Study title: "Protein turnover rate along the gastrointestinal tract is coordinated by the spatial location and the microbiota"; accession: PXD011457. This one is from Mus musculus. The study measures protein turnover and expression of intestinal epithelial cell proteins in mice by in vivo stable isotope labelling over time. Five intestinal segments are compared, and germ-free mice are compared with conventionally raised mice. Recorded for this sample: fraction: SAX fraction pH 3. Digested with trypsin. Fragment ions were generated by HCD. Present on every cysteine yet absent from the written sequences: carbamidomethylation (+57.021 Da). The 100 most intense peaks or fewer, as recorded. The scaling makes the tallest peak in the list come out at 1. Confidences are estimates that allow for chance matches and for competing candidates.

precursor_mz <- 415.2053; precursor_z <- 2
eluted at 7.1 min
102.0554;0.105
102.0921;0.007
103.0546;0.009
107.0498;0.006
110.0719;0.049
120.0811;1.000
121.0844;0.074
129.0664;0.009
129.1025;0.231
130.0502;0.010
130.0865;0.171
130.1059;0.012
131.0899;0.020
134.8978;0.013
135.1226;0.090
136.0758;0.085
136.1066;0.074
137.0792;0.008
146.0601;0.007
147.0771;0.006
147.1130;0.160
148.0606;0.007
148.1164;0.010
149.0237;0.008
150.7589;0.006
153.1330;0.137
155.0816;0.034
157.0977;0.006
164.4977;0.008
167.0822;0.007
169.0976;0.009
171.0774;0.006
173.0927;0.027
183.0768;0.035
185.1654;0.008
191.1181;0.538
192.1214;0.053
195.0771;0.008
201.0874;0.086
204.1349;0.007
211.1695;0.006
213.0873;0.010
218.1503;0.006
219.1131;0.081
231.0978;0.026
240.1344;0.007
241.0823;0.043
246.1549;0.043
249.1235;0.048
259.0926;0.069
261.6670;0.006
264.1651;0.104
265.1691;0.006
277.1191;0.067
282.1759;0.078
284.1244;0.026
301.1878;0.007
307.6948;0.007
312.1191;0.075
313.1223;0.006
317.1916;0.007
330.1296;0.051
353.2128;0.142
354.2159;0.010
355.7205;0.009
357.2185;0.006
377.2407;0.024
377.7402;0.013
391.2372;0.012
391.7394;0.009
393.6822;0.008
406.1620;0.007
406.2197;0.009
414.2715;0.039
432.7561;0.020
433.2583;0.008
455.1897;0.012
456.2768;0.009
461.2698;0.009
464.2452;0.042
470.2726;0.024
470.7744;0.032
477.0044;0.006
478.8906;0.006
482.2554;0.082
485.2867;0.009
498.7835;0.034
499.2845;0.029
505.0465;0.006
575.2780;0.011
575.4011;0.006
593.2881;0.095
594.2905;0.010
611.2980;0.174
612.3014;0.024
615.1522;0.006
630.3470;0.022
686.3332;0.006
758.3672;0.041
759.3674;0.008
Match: AFEEAEK(+6) [0.99]
Modified residues: a heavy SILAC label on K7
Theoretical neutral mass: 828.3961 Da
Precursor error: -0.0 ppm
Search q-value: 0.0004
Residues the ladder does not order: none
Fragment ions:
  102.0554 E immonium
  120.0811 F immonium
  121.0844 F immonium 13C
  135.1226 y1-H2O
  136.1066 y1-NH3
  153.1330 y1
  173.0927 internal EA-CO
  183.0768 internal EA-H2O
  191.1181 a2
  192.1214 a2 13C
  201.0874 internal EA
  219.1131 b2
  231.0978 internal EE-CO
  241.0823 internal EE-H2O
  249.1235 internal FE-CO
  259.0926 internal EE
  264.1651 y2-H2O
  265.1691 y2-H2O 13C
  277.1191 internal FE
  282.1759 y2
  312.1191 internal EEA-H2O
  313.1223 internal EEA-H2O 13C
  330.1296 internal EEA
  353.2128 y3
  354.2159 y3 13C
  406.1620 internal FEE
  464.2452 y4-H2O
  482.2554 y4
  593.2881 y5-H2O
  594.2905 y5-H2O 13C
  611.2980 y5
  612.3014 y5 13C
  758.3672 y6
  759.3674 y6 13C